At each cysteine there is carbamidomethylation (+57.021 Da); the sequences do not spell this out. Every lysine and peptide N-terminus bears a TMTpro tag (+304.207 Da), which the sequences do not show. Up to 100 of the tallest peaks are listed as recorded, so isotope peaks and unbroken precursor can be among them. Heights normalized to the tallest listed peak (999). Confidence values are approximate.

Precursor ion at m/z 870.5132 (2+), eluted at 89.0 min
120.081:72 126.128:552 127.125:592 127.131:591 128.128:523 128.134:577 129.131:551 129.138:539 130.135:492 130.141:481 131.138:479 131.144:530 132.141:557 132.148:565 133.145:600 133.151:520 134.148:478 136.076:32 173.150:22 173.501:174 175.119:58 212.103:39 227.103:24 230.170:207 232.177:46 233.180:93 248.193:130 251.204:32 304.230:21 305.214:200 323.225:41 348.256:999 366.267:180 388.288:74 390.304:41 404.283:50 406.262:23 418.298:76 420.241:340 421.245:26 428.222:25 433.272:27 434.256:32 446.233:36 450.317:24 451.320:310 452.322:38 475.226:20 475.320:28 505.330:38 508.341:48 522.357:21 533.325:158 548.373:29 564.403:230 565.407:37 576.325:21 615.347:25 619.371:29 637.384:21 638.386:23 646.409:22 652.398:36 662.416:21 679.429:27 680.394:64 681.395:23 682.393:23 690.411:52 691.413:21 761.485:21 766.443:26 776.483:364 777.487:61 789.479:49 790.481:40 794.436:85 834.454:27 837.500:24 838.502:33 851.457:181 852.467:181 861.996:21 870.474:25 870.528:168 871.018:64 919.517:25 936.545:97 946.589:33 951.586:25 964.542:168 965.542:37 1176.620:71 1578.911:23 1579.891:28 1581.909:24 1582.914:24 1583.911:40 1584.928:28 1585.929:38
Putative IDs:
- DIFNGLPDLK (firm, 99%)
Formula: C68[13C]14H132N14[15N]4O22
Theoretical neutral mass: 1739.0115 Da
Precursor mass error: +0.2 ppm
Intensity explained: 76%
Backbone bonds with an ion: 9 of 9
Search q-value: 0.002
Source protein: NOL1/NOP2/Sun domain family, member 6 (Predicted) (Nsun6, F7ENF9)
Taxon: Rattus norvegicus
Measured neutral mass: 1739.012 Da
Fragment matches: 133.145 is reporter; 127.125 is reporter; 127.131 is reporter; 128.134 is reporter; 132.148 is reporter; 132.141 is reporter; 126.128 is reporter; 129.131 is reporter; 129.138 is reporter; 131.144 is reporter; 128.128 is reporter; 133.151 is reporter; 130.135 is reporter; 130.141 is reporter; 131.138 is reporter; 134.148 is reporter; 776.483 is y_4; 420.241 is b_1; 451.320 is y_1; 564.403 is y_2; 305.214 is cleaved tag; 852.467 is b_5 13C; 851.457 is b_5; 964.542 is b_6; 533.325 is b_2; 936.545 is a_6; 794.436 is b_4; 120.081 is imm F; 1176.620 is b_8; 680.394 is b_3; 777.487 is y_4 13C; 505.330 is a_2; 452.322 is y_1 13C; 965.542 is b_6 13C; 565.407 is y_2 13C; 652.398 is a_3; 946.589 is y_6; 679.429 is y_3; 766.443 is a_4; 421.245 is b_1 13C; 681.395 is b_3 13C; 861.996 is p-NH3++

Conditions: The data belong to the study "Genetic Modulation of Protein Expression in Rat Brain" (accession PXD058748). The material is from Rattus norvegicus. Sample details: material: whole brain. The proteins were cleaved with trypsin. Peptides were fragmented with HCD and the spectra were recorded on Orbitrap Fusion.